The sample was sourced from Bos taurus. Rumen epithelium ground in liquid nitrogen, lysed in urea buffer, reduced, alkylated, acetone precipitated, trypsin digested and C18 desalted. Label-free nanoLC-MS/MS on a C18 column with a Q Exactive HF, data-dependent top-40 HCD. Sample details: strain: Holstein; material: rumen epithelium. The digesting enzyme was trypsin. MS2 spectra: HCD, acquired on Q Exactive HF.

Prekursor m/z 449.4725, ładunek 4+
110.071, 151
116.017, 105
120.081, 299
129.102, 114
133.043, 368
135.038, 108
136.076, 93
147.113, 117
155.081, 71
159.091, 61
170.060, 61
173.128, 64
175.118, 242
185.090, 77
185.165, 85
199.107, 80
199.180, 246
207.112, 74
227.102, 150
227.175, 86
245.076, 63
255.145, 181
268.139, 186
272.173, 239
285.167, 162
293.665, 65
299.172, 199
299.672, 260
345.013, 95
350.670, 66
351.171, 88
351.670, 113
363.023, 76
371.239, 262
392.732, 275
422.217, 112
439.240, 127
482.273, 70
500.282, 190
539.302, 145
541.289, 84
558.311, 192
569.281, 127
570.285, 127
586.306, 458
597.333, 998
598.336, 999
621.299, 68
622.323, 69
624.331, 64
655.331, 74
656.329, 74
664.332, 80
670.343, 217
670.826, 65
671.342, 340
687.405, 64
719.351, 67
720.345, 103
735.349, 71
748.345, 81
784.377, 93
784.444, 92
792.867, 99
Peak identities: {"147.113": "y1", "207.112": "y3++", "621.299": "y10++", "670.826": "y11++", "735.349": "y12++", "792.867": "y13++", "129.102": "y1-H2O", "110.071": "Imm-H", "120.081": "Imm-F"}
Assignment: IPDEVFRPSPEDHEK
Probability: 0.90
Lower-ranked matches: none found
Modified residues: none
Chemical formula: C79H119N21O27
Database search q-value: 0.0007
Order not shown by the fragments: I1-P2, F6-D12, H13-E14